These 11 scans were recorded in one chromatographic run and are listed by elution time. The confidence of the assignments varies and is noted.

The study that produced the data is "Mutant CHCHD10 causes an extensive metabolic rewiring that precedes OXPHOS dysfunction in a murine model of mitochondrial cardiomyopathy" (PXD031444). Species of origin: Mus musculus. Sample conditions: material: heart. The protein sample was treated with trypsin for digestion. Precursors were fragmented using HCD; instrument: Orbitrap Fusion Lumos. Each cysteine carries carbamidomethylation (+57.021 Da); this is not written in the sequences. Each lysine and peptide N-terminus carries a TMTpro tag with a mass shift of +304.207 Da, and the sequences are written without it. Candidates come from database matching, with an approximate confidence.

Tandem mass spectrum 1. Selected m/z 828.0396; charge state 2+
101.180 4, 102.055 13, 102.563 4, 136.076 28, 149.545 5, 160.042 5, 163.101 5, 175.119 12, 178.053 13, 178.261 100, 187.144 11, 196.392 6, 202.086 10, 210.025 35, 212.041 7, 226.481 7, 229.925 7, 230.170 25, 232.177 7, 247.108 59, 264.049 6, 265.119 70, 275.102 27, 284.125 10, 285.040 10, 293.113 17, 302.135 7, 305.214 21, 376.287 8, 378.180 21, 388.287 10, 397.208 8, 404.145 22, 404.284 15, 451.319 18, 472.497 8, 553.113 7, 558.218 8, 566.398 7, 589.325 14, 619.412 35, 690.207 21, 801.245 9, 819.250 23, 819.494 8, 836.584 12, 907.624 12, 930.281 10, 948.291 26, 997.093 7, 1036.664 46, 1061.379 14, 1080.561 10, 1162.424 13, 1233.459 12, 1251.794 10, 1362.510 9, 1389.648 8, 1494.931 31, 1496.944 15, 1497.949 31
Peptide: VKAEPAK
Match confidence: fairly confident
Competing matches: none close
Mods: only the fixed ones | Elemental formula: C57[13C]21H134N12[15N]6O19 | Monoisotopic mass: 1654.0599 Da | Matched intensity: 19%
Identified fragments: b4 at 1036.664 | y3 at 619.412 | intact tag at 305.214 | y1 at 451.319 | b1 at 404.284 | immonium E at 102.055 | b3 at 907.624 | b2 at 836.584 | y6 at 1251.794 | a1 at 376.287 | y5 at 819.494

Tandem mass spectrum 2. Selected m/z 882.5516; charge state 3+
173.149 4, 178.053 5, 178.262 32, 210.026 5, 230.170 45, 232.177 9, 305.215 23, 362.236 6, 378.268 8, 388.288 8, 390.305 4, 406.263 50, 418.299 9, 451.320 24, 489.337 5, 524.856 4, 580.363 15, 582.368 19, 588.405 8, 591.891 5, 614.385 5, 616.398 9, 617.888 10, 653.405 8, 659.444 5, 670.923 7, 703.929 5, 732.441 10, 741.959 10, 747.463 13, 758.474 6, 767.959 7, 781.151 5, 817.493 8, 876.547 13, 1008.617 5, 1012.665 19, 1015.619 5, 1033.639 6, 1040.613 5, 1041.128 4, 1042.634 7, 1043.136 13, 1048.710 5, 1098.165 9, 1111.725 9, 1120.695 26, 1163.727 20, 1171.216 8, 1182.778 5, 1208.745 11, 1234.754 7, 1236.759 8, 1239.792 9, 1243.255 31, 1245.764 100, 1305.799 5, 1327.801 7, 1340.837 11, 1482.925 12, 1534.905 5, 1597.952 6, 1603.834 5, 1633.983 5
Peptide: TPIKDAATGAVKEK
Match confidence: confident
Competing matches: none close
Mods: only the fixed ones | Elemental formula: C94[13C]28H209N21[15N]8O33 | Monoisotopic mass: 2644.6270 Da | Matched intensity: 55%
Identified fragments: b1 at 406.263 | y13^2+ at 1120.695 | y1 at 451.320 | intact tag at 305.215 | b5 at 1163.727 | y3 at 1012.665 | b5^2+ at 582.368 | y2 at 580.363 | prec-H2O^3+ at 876.547 | y13^3+ at 747.463 | y9 at 1482.925 | y7 at 1340.837 | y9^2+ at 741.959 | b6^2+ at 617.888 | b9^2+ at 732.441 | b3 at 616.398 | y6 at 1239.792 | y4 at 1111.725 | b13^2+ at 1098.165 | a1 at 378.268 | a3 at 588.405 | b7^2+ at 653.405 | b11^2+ at 817.493 | y7^2+ at 670.923 | b10^2+ at 767.959 | b6 at 1234.754 | y10 at 1597.952 | internal PIKD at 758.474 | b12^2+ at 1033.639 | b11 at 1633.983 | y11^2+ at 1015.619 | y5 at 1182.778 | b8^2+ at 703.929 | b4 at 1048.710 | b7 at 1305.799 | b10 at 1534.905 | y5^2+ at 591.891 | b4^2+ at 524.856

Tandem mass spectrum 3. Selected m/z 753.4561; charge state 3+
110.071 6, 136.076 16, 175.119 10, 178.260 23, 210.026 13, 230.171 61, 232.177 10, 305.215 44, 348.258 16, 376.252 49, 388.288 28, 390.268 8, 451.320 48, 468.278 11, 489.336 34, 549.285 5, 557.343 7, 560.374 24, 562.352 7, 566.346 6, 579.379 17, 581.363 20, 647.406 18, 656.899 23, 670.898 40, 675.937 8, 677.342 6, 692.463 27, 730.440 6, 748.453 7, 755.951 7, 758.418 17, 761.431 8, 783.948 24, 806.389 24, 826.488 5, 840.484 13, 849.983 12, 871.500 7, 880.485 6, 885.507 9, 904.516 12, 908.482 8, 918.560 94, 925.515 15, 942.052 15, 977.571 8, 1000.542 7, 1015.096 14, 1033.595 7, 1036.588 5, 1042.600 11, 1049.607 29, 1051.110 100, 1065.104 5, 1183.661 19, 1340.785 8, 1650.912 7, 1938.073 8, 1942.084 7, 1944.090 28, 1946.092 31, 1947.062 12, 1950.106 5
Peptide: ALASTCKPELQK
Match confidence: fairly confident
Competing matches: none close
Mods: only the fixed ones | Elemental formula: C81[13C]21H175N19[15N]6O28S | Monoisotopic mass: 2257.3286 Da | Matched intensity: 47%
Identified fragments: y5 at 918.560 | b1 at 376.252 | y1 at 451.320 | intact tag at 305.215 | b7^2+ at 670.898 | b2 at 489.336 | y3 at 692.463 | b3 at 560.374 | b9^2+ at 783.948 | b4 at 647.406 | y2 at 579.379 | a1 at 348.258 | y11^2+ at 942.052 | b10^2+ at 840.484 | y9^2+ at 849.983 | b11^2+ at 904.516 | y10^2+ at 885.507 | b7 at 1340.785 | y6^2+ at 675.937 | b6 at 908.482 | b5 at 748.453 | y2-NH3 at 562.352 | y7^2+ at 755.951 | a6 at 880.485 | b5-H2O at 730.440

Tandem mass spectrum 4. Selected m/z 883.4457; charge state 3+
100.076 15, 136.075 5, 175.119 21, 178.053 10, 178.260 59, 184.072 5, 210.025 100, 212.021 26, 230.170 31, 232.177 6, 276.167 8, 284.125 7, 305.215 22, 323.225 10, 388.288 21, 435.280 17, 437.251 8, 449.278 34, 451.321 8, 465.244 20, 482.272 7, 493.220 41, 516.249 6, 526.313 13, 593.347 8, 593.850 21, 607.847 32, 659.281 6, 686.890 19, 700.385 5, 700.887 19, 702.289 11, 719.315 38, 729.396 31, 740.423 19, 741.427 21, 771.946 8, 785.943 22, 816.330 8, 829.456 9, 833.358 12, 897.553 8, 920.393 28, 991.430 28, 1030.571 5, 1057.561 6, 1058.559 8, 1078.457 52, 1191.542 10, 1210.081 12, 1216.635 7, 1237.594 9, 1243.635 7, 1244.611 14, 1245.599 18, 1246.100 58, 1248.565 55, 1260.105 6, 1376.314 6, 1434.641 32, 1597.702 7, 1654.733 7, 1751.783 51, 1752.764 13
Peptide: CKPGYWGLSASNPEGCTR
Match confidence: confident
Competing matches: none close
Mods: only the fixed ones | Elemental formula: C102[13C]14H180N28[15N]4O34S2 | Monoisotopic mass: 2647.3132 Da | Matched intensity: 52%
Identified fragments: y12 at 1248.565 | y10 at 1078.457 | y16 at 1751.783 | y4 at 493.220 | y6 at 719.315 | b2^2+ at 449.278 | b5^2+ at 607.847 | y13 at 1434.641 | b7^2+ at 729.396 | y9 at 991.430 | y8 at 920.393 | intact tag at 305.215 | b8^2+ at 785.943 | y1 at 175.119 | b1 at 465.244 | b6^2+ at 700.887 | b4^2+ at 526.313 | y7 at 833.358 | y6-NH3 at 702.289 | y11 at 1191.542 | b9^2+ at 829.456 | y2 at 276.167 | a1 at 437.251 | b2 at 897.553 | y7-NH3 at 816.330 | y15 at 1654.733 | y14 at 1597.702 | internal PEG at 284.125 | immonium Y at 136.075

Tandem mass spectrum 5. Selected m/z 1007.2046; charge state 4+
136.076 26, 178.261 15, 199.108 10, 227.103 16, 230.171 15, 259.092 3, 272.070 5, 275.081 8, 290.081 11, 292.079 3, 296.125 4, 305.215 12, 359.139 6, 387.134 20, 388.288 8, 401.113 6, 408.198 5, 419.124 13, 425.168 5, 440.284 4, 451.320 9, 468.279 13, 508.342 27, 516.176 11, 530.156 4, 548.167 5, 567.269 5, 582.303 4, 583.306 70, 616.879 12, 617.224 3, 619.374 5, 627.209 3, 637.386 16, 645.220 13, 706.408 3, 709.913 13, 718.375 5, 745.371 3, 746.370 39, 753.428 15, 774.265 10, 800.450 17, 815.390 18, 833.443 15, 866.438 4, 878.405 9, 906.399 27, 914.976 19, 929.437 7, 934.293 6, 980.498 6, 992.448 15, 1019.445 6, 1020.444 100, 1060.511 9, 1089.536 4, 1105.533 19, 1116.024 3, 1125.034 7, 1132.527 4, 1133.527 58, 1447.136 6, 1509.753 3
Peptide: YDYCNIPECEEECMYCSGEKYEGK
Match confidence: confident
Competing matches: none close
Mods: only the fixed ones | Elemental formula: C153[13C]21H260N34[15N]6O58S5 | Monoisotopic mass: 4024.7755 Da | Matched intensity: 84%
Identified fragments: b5 at 1020.444 | b2 at 583.306 | b6 at 1133.527 | b3 at 746.370 | y2 at 508.342 | b4 at 906.399 | immonium Y at 136.076 | internal PEC at 387.134 | y10^2+ at 914.976 | a6 at 1105.533 | y4 at 800.450 | internal PE at 227.103 | y3 at 637.386 | y8^2+ at 753.428 | a5 at 992.448 | y9^2+ at 833.443 | internal PECEE at 645.220 | internal ECE at 419.124 | y7^2+ at 709.913 | b1 at 468.279 | intact tag at 305.215 | y5^2+ at 616.879 | internal EC at 290.081 | internal PECE at 516.176 | internal PECEEE at 774.265 | internal PE-CO at 199.108 | y1 at 451.320 | a4 at 878.405 | y12^2+ at 1060.511 | internal CN at 275.081 | y13^2+ at 1125.034 | y11^2+ at 980.498 | internal ECE-H2O at 401.113 | y18^2+ at 1447.136 | a3 at 718.375 | internal ECEE at 548.167 | y3-H2O at 619.374 | internal EC-H2O at 272.070 | a1 at 440.284 | y13-H2O^2+ at 1116.024 | internal SGEK at 706.408 | internal EE at 259.092 | internal CM at 292.079

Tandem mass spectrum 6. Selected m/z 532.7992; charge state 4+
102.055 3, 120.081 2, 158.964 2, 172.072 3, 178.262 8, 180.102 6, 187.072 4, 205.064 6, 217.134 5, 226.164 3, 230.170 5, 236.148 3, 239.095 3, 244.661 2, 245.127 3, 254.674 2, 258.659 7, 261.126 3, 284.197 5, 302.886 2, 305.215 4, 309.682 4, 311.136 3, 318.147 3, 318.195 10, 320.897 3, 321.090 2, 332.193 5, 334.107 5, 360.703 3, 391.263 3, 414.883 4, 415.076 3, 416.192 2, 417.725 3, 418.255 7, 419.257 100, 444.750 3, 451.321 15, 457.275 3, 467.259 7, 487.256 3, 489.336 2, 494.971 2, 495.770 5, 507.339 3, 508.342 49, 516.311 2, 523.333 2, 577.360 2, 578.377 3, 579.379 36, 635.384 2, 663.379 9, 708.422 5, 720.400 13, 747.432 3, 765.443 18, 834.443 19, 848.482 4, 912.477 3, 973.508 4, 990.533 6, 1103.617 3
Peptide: NPFGNVGLLM[+15.9949]GEAGK
Match confidence: confident
Competing matches: none close
Mods: oxidation on M10 | Elemental formula: C82[13C]14H156N20[15N]4O27S | Monoisotopic mass: 2127.1644 Da | Matched intensity: 74%
Identified fragments: b1 at 419.257 | y2 at 508.342 | y3 at 579.379 | b5 at 834.443 | y5 at 765.443 | y1 at 451.321 | b4 at 720.400 | b3 at 663.379 | b7 at 990.533 | internal M[+15.9949]G at 205.064 | internal M[+15.9949]GE at 334.107 | y4 at 708.422 | internal PF-CO at 217.134 | internal GLL at 284.197 | intact tag at 305.215 | y6-CH4SO at 848.482 | internal GE at 187.072 | b7-NH3 at 973.508 | internal LM[+15.9949] at 261.126 | y6 at 912.477 | y5-H2O at 747.432 | internal PF at 245.127 | y1^2+ at 226.164 | a1 at 391.263 | internal GN at 172.072 | b8 at 1103.617 | immonium E at 102.055 | internal LM[+15.9949]G at 318.147 | y2^2+ at 254.674 | b2 at 516.311 | a3 at 635.384 | immonium F at 120.081 | internal PFGN at 416.192

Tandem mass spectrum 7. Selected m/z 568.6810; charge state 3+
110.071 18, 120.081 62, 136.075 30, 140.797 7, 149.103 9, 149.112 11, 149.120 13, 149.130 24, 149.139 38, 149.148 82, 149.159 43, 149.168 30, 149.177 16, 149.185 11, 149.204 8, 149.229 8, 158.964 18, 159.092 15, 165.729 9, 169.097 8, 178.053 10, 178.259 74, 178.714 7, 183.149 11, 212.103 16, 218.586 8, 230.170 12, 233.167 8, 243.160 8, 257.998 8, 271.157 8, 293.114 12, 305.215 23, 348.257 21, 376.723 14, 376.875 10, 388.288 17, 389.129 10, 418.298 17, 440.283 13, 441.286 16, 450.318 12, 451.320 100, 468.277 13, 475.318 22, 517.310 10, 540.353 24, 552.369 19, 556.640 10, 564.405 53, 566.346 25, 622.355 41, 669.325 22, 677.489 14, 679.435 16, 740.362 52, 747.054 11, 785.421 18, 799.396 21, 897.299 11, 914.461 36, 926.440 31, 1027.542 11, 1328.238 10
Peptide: LGM[+15.9949]YELLLK
Match confidence: confident
Competing matches: none close
Mods: oxidation on M3 | Elemental formula: C67[13C]14H136N12[15N]4O20S | Monoisotopic mass: 1703.0189 Da | Matched intensity: 27%
Identified fragments: y1 at 451.320 | y2 at 564.405 | b3 at 622.355 | b5 at 914.461 | immonium Y at 136.075 | intact tag at 305.215 | b2 at 475.318 | b4 at 785.421 | b1 at 418.298 | y3 at 677.489 | b6 at 1027.542

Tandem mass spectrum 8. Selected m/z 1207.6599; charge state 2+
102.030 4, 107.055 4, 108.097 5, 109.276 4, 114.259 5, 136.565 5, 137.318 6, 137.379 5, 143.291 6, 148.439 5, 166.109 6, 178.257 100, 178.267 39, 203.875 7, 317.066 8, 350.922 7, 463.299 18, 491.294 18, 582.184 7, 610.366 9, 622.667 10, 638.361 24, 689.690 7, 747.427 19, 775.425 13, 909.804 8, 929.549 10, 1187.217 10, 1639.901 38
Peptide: WFHPNITGVEAENLLLTR
Match confidence: tentative
Competing matches: none close
Identified fragments: y15 at 1639.901 | b2 at 638.361 | a3 at 747.427 | a1 at 463.299 | b1 at 491.294 | b3 at 775.425 | y8 at 929.549 | a2 at 610.366

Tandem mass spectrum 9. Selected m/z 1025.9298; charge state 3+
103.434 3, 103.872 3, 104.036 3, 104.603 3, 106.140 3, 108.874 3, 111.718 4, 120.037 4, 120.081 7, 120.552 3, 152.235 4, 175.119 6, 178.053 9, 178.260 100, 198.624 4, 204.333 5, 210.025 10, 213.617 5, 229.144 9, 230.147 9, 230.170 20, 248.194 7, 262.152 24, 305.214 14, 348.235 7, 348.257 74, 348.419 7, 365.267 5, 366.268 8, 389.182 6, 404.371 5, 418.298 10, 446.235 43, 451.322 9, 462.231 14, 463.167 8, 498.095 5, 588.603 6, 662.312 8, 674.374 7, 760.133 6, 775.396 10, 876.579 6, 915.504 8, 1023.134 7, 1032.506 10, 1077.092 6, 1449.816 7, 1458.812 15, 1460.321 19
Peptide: LKLEVQKYEAWLAEAESR
Match confidence: fairly confident
Competing matches: none close
Mods: only the fixed ones | Elemental formula: C122[13C]21H230N28[15N]6O39 | Monoisotopic mass: 3074.7586 Da | Matched intensity: 17%
Identified fragments: y2 at 262.152 | y4 at 462.231 | intact tag at 305.214 | b1 at 418.298 | y9 at 1032.506 | y7 at 775.396 | y6 at 662.312 | y1 at 175.119 | b7^2+ at 876.579

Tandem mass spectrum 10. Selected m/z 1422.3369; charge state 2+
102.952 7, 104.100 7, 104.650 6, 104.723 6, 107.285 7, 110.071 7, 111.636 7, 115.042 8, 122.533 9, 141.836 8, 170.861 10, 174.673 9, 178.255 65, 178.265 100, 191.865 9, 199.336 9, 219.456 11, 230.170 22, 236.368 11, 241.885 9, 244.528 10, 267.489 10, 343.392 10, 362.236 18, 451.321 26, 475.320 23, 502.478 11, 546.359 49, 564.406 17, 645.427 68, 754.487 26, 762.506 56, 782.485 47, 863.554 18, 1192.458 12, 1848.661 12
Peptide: GIAVHPELFSIDNGLLTPTLK
Match confidence: fairly confident
Competing matches: none close
Mods: only the fixed ones | Elemental formula: C119[13C]14H217N27[15N]4O36 | Monoisotopic mass: 2842.6454 Da | Matched intensity: 48%
Identified fragments: b4 at 645.427 | y4 at 762.506 | b3 at 546.359 | b5 at 782.485 | a5 at 754.487 | y1 at 451.321 | b2 at 475.320 | y5 at 863.554 | b1 at 362.236 | y2 at 564.406 | immonium H at 110.071

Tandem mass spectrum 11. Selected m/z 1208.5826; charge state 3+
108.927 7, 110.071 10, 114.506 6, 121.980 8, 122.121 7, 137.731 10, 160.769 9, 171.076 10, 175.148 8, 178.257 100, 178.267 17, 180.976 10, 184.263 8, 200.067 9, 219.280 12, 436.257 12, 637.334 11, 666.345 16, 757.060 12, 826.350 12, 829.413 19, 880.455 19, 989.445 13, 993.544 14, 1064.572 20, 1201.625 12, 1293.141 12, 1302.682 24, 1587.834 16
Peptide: METYCNSGSTDTSSVINAVTHALTAATPYTR
Match confidence: fairly confident
Competing matches: none close
Mods: only the fixed ones | Elemental formula: C146[13C]7H244N40[15N]2O55S2 | Monoisotopic mass: 3622.7204 Da | Matched intensity: 38%
Identified fragments: y12 at 1302.682 | y10 at 1064.572 | b4 at 829.413 | y8 at 880.455 | b3 at 666.345 | y9 at 993.544 | b5 at 989.445 | y11 at 1201.625 | b1 at 436.257 | y5 at 637.334 | immonium H at 110.071